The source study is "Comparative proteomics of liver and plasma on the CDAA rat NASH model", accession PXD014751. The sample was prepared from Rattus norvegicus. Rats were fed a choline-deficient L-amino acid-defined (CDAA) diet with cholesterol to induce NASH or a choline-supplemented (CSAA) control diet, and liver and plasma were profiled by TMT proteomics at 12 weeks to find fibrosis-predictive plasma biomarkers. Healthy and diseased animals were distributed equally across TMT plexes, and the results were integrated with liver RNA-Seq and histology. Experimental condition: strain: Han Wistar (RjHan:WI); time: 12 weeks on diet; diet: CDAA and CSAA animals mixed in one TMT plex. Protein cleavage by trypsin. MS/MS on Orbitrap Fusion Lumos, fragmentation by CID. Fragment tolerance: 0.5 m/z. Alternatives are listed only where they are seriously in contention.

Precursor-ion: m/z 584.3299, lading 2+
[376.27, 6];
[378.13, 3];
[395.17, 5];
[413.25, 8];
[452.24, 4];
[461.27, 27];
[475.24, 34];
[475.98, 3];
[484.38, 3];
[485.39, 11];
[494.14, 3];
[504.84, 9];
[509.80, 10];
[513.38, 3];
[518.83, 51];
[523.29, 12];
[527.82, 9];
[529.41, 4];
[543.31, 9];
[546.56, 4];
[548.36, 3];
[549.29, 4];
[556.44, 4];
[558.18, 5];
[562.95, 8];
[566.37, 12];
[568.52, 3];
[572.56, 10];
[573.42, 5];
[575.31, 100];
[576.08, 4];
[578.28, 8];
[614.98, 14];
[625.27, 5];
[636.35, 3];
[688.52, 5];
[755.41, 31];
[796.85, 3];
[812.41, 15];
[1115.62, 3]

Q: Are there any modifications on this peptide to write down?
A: Yes. On the peptide: a TMT 6/10/11-plex tag on the N-terminus.

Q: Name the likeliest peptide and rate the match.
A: [TMT6plex]-VTLPDGHSL
Conf.: 99%

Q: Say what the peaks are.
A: y_4-H2O at 395.17, y_4 at 413.25, b_7++ at 475.24, b_8-H2O++ at 509.80, b_8++ at 518.83, b_3 at 543.31, precursor-H2O++ at 575.31, y_6 at 625.27, b_5 at 755.41, b_6 at 812.41

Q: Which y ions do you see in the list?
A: y4 and y6.

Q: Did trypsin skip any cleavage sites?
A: Missed sites: 0.

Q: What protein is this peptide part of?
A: Galectin-2 (Lgals2, Q9Z144), residues 95 to 103.